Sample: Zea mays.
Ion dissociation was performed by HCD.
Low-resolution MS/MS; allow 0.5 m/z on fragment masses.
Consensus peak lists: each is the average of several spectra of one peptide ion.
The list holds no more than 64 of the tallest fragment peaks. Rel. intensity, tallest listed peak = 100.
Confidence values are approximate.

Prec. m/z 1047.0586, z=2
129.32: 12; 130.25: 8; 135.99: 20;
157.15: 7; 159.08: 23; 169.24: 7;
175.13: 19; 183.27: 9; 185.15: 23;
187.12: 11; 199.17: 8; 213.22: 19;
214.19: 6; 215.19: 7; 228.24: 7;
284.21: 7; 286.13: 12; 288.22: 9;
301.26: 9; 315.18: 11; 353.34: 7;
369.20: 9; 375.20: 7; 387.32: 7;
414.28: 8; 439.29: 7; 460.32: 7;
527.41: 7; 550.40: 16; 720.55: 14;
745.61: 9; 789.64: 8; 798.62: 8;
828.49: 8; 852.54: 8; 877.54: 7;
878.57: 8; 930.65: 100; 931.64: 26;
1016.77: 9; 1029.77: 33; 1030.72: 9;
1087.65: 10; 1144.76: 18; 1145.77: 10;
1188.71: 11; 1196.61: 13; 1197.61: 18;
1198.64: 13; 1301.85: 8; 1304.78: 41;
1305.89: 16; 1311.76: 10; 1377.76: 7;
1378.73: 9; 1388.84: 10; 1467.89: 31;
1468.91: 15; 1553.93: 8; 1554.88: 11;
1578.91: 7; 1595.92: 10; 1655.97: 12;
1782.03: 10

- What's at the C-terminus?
  Arginine (R).

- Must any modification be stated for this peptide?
  Yes, the peptide has carbamidomethylation on C8.

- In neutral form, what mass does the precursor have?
  A neutral mass of 2092.103 Da follows from (m/z − 1.00728) × 2.

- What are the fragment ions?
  {"y1": 175.13, "y2": 288.22, "y3": 387.32, "y4": 550.40, "y6": 720.55, "y8": 930.65, "y9": 1029.77, "y10": 1144.76, "y11": 1304.78, "y12": 1467.89, "y13": 1595.92, "y13(2+)": 798.62, "y15": 1782.03, "b2": 213.22, "b4": 369.20, "y1-18": 157.15, "y13-17": 1578.91, "a2": 185.15, "a3": 284.21, "y8 iso1": 931.64, "y9 iso1": 1030.72, "y10 iso1": 1145.77, "y11 iso1": 1305.89, "y12 iso1": 1468.91}

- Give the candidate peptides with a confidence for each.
  - VIVGEQYC[Carbamidomethyl]DVPLGLYVIR 0.99

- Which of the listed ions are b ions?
  b2 and b4.